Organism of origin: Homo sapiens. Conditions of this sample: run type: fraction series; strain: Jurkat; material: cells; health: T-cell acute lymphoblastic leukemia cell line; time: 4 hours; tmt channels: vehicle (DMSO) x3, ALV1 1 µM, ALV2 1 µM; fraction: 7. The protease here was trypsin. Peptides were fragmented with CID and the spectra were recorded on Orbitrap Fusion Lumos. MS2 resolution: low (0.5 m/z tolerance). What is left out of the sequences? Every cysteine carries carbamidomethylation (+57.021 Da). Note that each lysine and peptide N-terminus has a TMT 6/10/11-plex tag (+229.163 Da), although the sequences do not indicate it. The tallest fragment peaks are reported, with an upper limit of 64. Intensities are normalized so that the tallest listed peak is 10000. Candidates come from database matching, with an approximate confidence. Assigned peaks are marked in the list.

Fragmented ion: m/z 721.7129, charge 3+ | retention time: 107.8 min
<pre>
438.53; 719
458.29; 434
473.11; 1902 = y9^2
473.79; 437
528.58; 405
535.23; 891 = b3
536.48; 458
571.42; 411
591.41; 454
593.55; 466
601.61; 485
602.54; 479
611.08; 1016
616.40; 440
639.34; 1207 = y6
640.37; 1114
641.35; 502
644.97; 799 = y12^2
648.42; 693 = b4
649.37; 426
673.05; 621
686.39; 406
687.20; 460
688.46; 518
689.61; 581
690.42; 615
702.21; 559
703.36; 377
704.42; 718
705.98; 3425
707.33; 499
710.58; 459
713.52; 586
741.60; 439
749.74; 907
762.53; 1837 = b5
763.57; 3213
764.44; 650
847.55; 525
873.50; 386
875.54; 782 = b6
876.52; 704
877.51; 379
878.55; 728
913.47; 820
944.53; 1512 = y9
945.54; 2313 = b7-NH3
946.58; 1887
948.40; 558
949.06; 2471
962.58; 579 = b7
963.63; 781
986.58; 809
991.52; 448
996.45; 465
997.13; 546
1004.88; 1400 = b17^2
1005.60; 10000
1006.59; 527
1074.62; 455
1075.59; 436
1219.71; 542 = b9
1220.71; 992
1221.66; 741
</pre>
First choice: AAYLNLSQEPAHPAMALH
Match confidence: very strong
Modifications: only the fixed ones; Calculated monoisotopic mass: 2162.1145 Da; Mass error: +1.1 ppm; Intensity explained: 23%; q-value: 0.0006; Protein match: Chromodomain-helicase-DNA-binding protein 3 (CHD3, Q12873); Position in protein: 1813-1830; Organism: Homo sapiens; Measured neutral mass: 2162.117 Da